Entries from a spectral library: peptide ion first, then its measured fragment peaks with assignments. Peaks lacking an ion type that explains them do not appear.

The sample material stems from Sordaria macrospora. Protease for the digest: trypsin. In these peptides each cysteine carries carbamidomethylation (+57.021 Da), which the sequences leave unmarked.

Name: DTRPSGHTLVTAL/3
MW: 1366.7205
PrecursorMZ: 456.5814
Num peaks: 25
110.071 4 immonium H
132.102 100 y1
145.097 2 int(TA-CO)
173.092 2 int(TA)
183.112 2 int(VT-H2O)
187.145 4 int(TL-CO)
201.123 1 int(VT)
203.139 16 y2
215.140 6 int(TL)
272.161 4 int(VTA)
373.183 6 b3
376.178 27 b7++
426.701 100 b8++
523.775 4 b10-H2O++
532.777 23 b10++
574.295 83 b11-H2O++
583.299 5 b11++
609.811 3 b12-H2O++
614.288 4 b6
618.819 4 b12++
751.349 20 b7
824.402 11 a8
852.396 9 b8
947.469 66 b9-H2O
965.482 70 b9
Probability: 99%

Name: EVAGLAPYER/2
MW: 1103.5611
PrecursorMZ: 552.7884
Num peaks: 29
84.045 3 immonium E-H2O
86.097 24 immonium L/I
102.055 7 a1
112.088 1 immonium R-NH3
136.076 4 immonium Y
143.118 5 int(VA-CO)
169.098 1 int(AP)
171.113 7 int(VA)
175.118 16 y1
201.123 80 a2
211.107 11 b2-H2O
228.135 2 int(VAG)
229.117 24 b2
242.150 16 int(AGL)
261.124 1 int(PY)
300.155 1 b3
313.189 3 int(AGLA)
318.161 1 y5++
339.165 33 b4-H2O
357.177 5 b4
390.163 2 int(PYE)
452.248 9 b5-H2O
467.225 2 y3
547.255 12 y4-NH3
564.276 100 y4
635.312 90 y5
748.399 18 y6
805.419 54 y7
876.459 88 y8
Probability: 99%

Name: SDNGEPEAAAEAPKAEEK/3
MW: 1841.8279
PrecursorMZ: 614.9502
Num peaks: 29
129.101 24 y1-H2O
130.087 5 y1-NH3
147.113 9 y1
172.072 26 int(NG)
175.072 46 a2
199.109 38 int(EP-CO)
201.088 8 int(EA)
203.067 52 b2
226.155 6 int(PK)
227.103 83 int(EP)
230.077 10 int(DN)
258.145 11 y2-H2O
276.156 25 y2
298.140 100 int(PEA)
301.115 31 int(NGE)
369.178 27 int(PEAA)
374.132 13 b4
440.216 9 int(PEAAA)
476.238 11 y4
486.150 31 b5-NH3
604.330 7 y5
670.838 64 y13++
701.383 99 y6
772.429 76 y7
901.461 77 y8
972.506 85 y9
1043.529 44 y10
1114.579 60 y11
1340.689 10 y13
Probability: 99%

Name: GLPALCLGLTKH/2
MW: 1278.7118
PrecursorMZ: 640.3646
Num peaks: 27
110.071 9 immonium H
141.102 10 int(PA-CO)
143.117 18 a2
156.077 47 y1
169.097 22 int(PA)
171.112 5 b2
230.150 4 int(TK)
268.165 4 b3
274.122 1 int(LC)
282.180 9 int(LPA)
284.170 4 y2
339.203 7 b4
385.220 4 y3
442.212 7 int(PALC)
444.226 2 int(LCLG)
471.263 5 y8++
506.783 5 y9++
546.304 2 y10-H2O++
555.311 100 y10++
612.317 7 b6
668.409 11 y6
697.402 2 a7
725.397 8 b7
828.438 24 y7
941.523 19 y8
1012.554 11 y9
1109.609 16 y10
Probability: 99%

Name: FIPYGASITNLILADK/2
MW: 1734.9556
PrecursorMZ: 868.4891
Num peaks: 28
129.102 9 y1-H2O
130.086 3 y1-NH3
136.076 11 immonium Y
147.113 10 y1
183.150 2 int(IP-CO)
211.145 5 int(IP)
216.098 6 int(TN)
233.129 69 int(PY-CO)
233.165 36 a2
261.124 29 int(PY)
261.160 12 b2
262.138 10 y2
318.144 27 int(PYG)
333.176 19 y3
389.182 24 int(PYGA)
446.262 26 y4
476.216 8 int(PYGAS)
559.345 11 y5
672.429 4 y6
738.409 68 y14++
786.468 8 y7
887.521 39 y8
1000.610 20 y9
1087.640 52 y10
1158.671 15 y11
1215.694 100 y12
1378.765 31 y13
1475.805 36 y14
Probability: 99%

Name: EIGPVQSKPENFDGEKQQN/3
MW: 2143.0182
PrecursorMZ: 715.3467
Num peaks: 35
155.081 29 int(GP)
169.133 25 int(PV-CO)
197.128 30 int(PV)
215.139 100 a2
225.122 18 b2-H2O
226.154 29 int(KP)
227.102 7 int(PE)
243.107 9 y2-H2O
243.133 11 b2
244.092 10 y2-NH3
254.150 19 int(GPV)
261.120 8 y2
372.152 8 y3-NH3
379.196 7 b4-H2O
382.207 11 int(GPVQ)
478.264 12 b5-H2O
517.274 15 y4
603.237 7 int(PENFD)
615.626 7 y16+++
653.286 14 y11++
686.309 22 y6-NH3
703.339 36 y6
760.849 22 y13++
801.345 17 y7-NH3
815.869 13 y14-H2O++
816.365 40 y14-NH3++
818.364 32 y7
824.879 18 y14++
874.426 21 y15++
942.938 23 y17-NH3++
951.450 34 y17++
965.431 11 y8
1079.480 6 y9
1288.543 21 y11-NH3
1305.567 48 y11
Probability: 99%